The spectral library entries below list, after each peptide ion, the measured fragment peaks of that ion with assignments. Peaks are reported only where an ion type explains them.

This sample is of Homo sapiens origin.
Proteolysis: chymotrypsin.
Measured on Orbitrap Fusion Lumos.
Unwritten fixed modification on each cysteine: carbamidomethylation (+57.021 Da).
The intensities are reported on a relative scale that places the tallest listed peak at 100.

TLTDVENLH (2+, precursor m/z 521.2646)
```
110.072|5.9% imm H
156.077|19.3% y1+
187.145|100.0% a2+
189.086|1.7% internal TD-CO
215.139|26.4% b2+
217.082|4.0% internal TD
269.160|7.0% y2+
316.151|2.0% internal TDV
316.186|1.8% b3+
343.161|2.8% internal VEN
383.203|5.6% y3+
405.190|1.3% y7-H2O++
445.195|1.6% internal TDVE
456.243|1.7% internal VENL
458.187|2.2% internal DVEN
461.735|2.6% y8-H2O++
494.240|3.7% y4-H2O+
512.251|15.1% y4+
611.316|13.2% y5+
709.314|1.6% y6-NH3+
726.344|11.4% y6+
810.369|4.9% y7-NH3+
827.390|44.4% y7+
```
Estimated confidence: near certain, 99%

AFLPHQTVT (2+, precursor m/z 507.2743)
```
101.071|50.7% imm Q
102.055|27.8% y1-H2O+
110.071|12.0% imm H
120.066|54.8% y1+
120.081|77.1% imm F
191.118|94.8% a2+
201.123|22.8% y2-H2O+
219.113|100.0% b2+
363.178|16.4% internal PHQ
464.225|18.7% internal PHQT
498.275|16.9% precursor-H2O++
563.293|25.6% internal PHQTV
585.301|13.6% y5+
682.351|32.2% y6+
694.368|11.5% b6+
777.409|15.5% b7-H2O+
795.425|47.7% b7+
876.472|12.8% b8-H2O+
```
Estimated confidence: near certain, 99%